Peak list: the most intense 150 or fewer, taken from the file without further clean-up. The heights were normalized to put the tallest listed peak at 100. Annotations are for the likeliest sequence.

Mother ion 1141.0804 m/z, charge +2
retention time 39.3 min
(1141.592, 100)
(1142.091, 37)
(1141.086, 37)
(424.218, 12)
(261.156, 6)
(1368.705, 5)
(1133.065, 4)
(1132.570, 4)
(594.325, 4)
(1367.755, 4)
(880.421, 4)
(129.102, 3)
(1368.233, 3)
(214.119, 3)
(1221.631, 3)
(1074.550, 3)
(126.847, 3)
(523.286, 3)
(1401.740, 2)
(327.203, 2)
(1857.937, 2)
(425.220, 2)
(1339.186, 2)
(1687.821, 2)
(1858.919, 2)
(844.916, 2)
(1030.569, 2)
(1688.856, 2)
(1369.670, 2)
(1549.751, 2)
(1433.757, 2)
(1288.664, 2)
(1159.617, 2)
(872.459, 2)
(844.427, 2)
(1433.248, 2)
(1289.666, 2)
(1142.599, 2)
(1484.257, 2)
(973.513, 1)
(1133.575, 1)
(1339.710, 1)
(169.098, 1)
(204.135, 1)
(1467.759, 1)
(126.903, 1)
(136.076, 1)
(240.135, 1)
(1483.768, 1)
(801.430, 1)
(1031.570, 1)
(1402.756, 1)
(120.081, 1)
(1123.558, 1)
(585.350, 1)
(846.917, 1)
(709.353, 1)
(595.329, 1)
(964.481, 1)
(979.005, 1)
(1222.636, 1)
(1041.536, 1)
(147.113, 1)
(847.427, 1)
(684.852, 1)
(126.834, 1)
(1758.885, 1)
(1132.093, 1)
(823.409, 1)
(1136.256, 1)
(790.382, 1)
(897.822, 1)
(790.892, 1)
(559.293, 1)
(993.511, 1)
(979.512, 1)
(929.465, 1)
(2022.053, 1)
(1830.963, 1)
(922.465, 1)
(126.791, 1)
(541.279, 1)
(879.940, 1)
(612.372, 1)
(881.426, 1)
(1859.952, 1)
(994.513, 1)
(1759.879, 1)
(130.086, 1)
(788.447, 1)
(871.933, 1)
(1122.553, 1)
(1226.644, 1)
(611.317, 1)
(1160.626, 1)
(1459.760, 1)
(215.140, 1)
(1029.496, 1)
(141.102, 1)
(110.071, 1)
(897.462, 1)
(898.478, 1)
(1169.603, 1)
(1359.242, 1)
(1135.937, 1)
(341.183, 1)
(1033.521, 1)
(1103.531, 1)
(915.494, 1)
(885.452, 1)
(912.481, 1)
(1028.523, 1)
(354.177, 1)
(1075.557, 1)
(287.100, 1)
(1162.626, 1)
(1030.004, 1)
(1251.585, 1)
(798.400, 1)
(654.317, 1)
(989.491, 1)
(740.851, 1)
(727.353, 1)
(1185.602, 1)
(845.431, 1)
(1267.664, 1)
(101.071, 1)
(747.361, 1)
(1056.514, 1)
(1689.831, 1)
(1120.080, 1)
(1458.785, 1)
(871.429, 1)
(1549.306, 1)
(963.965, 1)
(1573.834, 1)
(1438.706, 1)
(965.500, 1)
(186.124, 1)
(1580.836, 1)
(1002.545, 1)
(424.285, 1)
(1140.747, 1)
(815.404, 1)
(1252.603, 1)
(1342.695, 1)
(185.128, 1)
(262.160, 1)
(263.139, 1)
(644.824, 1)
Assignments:
y1 147.113
y2 204.135
y3 261.156
y4 424.218
y5 523.286
y6 594.325
y7 709.353
y8 823.409
y9 880.421
y10 993.511
y11 1122.553
y12 1251.585
y14(2+) 747.361
y18(2+) 1002.545
b6 788.447
b8 1030.569
b9 1159.617
b10 1288.664
b10(2+) 644.824
b11 1401.740
b12 1458.785
b14 1687.821
b14(2+) 844.427
b15 1758.885
b15(2+) 879.940
b16 1857.937
b16(2+) 929.465
y1-18 129.102
y1-17 130.086
y2-18 186.124
b15-17(2+) 871.429
prec-18(2+) 1132.093
prec-17(2+) 1132.570
prec(2+) 1141.086
int. GND 287.100
imm Q 101.071
imm Y 136.076
y3 M+1 262.160
y4 M+1 425.220
y6 M+1 595.329
b15-17(2+) M+1 871.933
y9 M+1 881.426
y10 M+1 994.513
b8 M+1 1031.570
prec-17(2+) M+1 1133.065
prec-17(2+) M+2 1133.575
b9 M+1 1160.626
b10 M+1 1289.666
b15 M+1 1759.879
Putative peptide: YNQLLRIEEELGNDAVYGGK
Reliability: near certain
Runners-up: none close
PTMs: none | Elemental formula: C100H157N27O34 | Error: +3.3 ppm | Cleavages seen: 14 of 19 | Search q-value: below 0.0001 | Residues the ladder does not order: Y1-N2, Q3-R6, I7-E8
Another precursor seems to contribute: VNLMTMGPEGAKITNASQLVFFTTATDRNPAK (3+, m/z 1141.92): b2 214.119, b3 327.203, b5 559.293, y5 585.350, y8 872.459, y9 973.513, y10 1074.550, y11 1221.631, b13 1342.695, y13 1467.759

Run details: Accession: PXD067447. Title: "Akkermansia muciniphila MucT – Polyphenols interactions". Source organism: Akkermansia muciniphila ATCC BAA-835. The sample: strain: MucT (ATCC BAA-835); material: cells; medium: basal medium; treatment: vehicle control; time: 12 h. Cleaved with trypsin. The peptide ions were fragmented by HCD; the mass spectrometer was Orbitrap Exploris 480.